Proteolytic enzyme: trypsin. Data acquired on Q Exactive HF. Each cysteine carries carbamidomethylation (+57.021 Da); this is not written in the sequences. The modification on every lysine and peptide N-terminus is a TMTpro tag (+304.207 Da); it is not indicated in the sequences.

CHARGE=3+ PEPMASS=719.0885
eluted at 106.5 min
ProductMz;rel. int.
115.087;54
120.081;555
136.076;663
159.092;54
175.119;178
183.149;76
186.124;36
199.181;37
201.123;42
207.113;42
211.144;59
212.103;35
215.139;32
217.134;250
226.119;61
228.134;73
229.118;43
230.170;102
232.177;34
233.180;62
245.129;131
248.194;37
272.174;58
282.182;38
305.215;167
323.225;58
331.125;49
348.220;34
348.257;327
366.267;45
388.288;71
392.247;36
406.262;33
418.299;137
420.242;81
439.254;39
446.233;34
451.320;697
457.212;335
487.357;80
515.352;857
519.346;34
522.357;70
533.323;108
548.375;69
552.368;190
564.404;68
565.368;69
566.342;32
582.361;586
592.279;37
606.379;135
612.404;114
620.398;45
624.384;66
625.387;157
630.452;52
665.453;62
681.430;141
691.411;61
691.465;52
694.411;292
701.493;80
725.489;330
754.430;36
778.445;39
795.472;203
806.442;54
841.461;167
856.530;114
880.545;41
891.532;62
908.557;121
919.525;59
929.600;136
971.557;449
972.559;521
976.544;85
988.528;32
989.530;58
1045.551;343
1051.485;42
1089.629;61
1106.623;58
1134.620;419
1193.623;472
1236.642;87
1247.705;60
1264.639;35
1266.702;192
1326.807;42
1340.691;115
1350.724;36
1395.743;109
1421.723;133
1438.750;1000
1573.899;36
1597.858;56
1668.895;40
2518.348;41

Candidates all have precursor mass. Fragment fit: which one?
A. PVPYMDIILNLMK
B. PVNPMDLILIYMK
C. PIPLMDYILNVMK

C, PIPLMDYILNVMK.

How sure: near certain
Explained peaks: imm. Y = 136.076, cleaved tag = 305.215, y1 = 451.320, PLMD internal = 457.212, a2 = 487.357, b2 = 515.352, y2 = 582.361, b3 = 612.404, y3 = 681.430, b4 = 725.489, y4-NH3 = 778.445, y4 = 795.472, b5 = 856.530, y5-NH3 = 891.532, y5 = 908.557, b6 = 971.557, b6 M+1 = 972.559, a7 = 1106.623, b7 = 1134.620, b8 = 1247.705, b11 = 1573.899